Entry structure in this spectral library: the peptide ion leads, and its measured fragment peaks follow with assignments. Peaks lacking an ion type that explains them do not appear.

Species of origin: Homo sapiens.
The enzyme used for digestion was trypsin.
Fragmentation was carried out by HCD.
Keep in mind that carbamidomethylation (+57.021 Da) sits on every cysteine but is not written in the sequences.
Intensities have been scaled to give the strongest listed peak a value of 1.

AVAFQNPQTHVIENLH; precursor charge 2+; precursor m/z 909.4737
156.077 (1.000) y1
1187.620 (0.691) y10
242.149 (0.432) b3
1301.654 (0.258) y11
110.072 (0.258) immonium H
171.113 (0.247) b2
625.334 (0.247) y5
788.897 (0.217) y13++
900.947 (0.203) precursor-NH3++
1662.852 (0.166) b15
269.162 (0.153) y2
962.503 (0.141) y8
824.414 (0.134) y14++
1193.604 (0.134) b11
1306.681 (0.128) b12
815.890 (0.125) y14-NH3++
512.246 (0.110) y4
1549.792 (0.109) b14
Confidence: 99%

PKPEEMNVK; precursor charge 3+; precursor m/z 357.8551
129.103 (1.000) y1-H2O
147.113 (0.648) y1
130.087 (0.436) y1-NH3
360.225 (0.189) y3
104.053 (0.182) immonium M
491.266 (0.169) y4
102.056 (0.158) immonium E
226.155 (0.151) b2
246.182 (0.139) y2
356.146 (0.112) PEE internal
487.753 (0.112) y8++
423.705 (0.093) y7++
351.852 (0.082) precursor-H2O+++
620.310 (0.079) y5
826.378 (0.071) b7
Confidence: 99%